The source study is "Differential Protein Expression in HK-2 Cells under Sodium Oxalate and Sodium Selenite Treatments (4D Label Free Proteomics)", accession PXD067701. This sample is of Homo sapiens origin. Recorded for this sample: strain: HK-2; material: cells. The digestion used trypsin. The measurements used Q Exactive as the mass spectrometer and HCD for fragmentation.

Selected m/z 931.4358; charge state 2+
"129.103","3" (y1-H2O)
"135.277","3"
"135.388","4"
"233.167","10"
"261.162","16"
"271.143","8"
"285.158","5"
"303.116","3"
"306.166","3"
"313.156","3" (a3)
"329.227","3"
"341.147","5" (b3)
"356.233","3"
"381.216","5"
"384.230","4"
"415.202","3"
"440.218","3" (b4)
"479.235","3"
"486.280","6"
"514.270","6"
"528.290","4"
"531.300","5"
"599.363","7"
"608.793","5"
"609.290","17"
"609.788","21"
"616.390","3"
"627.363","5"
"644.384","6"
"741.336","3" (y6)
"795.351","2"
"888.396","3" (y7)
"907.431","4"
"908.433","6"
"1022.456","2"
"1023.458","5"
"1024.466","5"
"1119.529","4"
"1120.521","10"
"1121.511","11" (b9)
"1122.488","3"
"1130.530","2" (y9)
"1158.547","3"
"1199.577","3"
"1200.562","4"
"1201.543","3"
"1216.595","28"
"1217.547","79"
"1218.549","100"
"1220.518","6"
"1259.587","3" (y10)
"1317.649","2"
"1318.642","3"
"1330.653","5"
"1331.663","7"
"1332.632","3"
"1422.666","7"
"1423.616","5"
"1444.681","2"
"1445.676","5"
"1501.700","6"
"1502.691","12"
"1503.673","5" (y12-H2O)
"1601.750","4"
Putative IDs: {"DPQVYEELFSYSC(cam)PK": "40%"}
Neutral mass: 1860.857 Da